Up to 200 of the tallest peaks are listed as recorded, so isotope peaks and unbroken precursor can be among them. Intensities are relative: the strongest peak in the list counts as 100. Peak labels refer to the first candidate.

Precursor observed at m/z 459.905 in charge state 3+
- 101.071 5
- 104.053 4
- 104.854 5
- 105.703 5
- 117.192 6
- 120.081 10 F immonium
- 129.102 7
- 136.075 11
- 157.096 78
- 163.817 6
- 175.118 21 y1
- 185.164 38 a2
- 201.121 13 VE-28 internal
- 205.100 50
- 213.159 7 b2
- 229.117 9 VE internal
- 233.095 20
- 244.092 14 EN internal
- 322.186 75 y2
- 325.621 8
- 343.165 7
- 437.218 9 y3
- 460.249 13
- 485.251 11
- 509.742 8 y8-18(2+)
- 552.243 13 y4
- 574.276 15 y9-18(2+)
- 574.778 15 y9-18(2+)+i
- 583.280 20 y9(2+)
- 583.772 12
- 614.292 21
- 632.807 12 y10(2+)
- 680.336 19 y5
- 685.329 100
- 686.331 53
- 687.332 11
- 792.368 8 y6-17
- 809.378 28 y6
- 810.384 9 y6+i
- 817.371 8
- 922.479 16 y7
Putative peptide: LVENLEKDDFR, 0.99
Mods: none
Molecular formula: C60H96N16O21
Calculated monoisotopic mass: 1376.6936 Da
Protein: Probable aldo-keto reductase 4 (At1g60710, Q93ZN2)
Residues: 222-232
Observed mass: 1376.693 Da
Order not fixed by the main ion series: E3-N4

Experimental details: Material from Arabidopsis thaliana was analysed. Sample conditions: material: seedlings; time: 1 week old; genotype: wild type; treatment: GFP-Trap pull-down; extract: GFP-Trap immunoprecipitate, on-bead digest. Protease used: trypsin. Fragment spectra were generated by HCD and measured on Orbitrap Eclipse.